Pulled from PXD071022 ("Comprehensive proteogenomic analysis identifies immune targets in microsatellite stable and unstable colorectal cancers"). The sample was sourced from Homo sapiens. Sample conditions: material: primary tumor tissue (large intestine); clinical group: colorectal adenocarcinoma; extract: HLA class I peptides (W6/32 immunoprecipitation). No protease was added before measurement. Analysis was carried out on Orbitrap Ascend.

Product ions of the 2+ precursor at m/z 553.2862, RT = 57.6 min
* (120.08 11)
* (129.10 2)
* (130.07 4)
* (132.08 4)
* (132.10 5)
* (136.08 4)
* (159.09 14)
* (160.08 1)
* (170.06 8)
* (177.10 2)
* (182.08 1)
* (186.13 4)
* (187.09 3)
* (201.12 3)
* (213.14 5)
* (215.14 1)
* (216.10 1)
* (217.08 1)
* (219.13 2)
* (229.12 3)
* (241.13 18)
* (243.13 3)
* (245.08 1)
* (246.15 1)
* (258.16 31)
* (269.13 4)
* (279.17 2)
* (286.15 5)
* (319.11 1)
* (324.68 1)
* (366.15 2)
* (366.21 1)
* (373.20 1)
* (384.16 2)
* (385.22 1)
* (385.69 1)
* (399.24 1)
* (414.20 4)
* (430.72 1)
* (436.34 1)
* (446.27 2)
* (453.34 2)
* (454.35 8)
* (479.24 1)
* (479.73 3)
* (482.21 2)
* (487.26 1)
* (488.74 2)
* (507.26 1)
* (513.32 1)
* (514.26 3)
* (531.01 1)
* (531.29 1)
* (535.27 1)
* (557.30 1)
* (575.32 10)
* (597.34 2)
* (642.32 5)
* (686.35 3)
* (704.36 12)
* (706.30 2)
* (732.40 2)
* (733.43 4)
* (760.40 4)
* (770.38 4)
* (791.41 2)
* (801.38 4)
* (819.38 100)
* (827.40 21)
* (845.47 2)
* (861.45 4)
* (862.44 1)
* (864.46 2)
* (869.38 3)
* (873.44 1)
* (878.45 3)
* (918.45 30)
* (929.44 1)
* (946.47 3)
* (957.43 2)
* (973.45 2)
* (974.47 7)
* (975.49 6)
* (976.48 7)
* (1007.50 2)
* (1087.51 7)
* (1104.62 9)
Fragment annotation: imm(F) = 120.08, y1 = 132.10, y2 = 279.17, b3 = 385.22, b6++ = 385.69, b7++ = 414.20, b4 = 514.26, b5 = 642.32, b6 = 770.38, b7 = 827.40, a8 = 946.47, b8 = 974.47
Call: REVEQQGFL
Conf.: confident
Mods: none
Molecular formula: C48H76N14O16
Cleavages seen: 6 of 8
Protein: Transmembrane channel-like protein 5 (TMC5, Q6UXY8)
Location: 974-982
Precursor neutral mass: 1104.558 Da
Order not shown by the fragments: R1-V3
Likely also present: WVDEERASL, 2+, precursor 552.77. Ions: y2 = 219.13, b2 = 286.15, y4 = 446.27, y5 = 575.32, y6 = 704.36, y7 = 819.38, y8 = 918.45